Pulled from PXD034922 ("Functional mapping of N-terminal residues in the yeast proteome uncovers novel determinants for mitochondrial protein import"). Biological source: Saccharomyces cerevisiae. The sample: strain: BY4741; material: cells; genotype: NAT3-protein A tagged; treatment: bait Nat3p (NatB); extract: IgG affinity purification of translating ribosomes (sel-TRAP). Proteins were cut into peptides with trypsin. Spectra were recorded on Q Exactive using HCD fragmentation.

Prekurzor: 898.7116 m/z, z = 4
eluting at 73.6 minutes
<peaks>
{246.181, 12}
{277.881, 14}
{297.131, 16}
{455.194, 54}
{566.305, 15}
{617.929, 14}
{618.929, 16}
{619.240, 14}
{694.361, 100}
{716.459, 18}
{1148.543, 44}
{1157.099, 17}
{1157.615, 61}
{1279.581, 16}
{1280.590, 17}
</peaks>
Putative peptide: [Acetyl]-AARPQQPPMEMPDLSNAIVAQDEMGRPFIIVK - weak
Annotated peaks:
246.181,y2
716.459,y6
1157.099,y21^2+
566.305,b5
694.361,b6
1148.543,b10
1279.581,b11
455.194,internal-PPME
1280.590,b11 isotope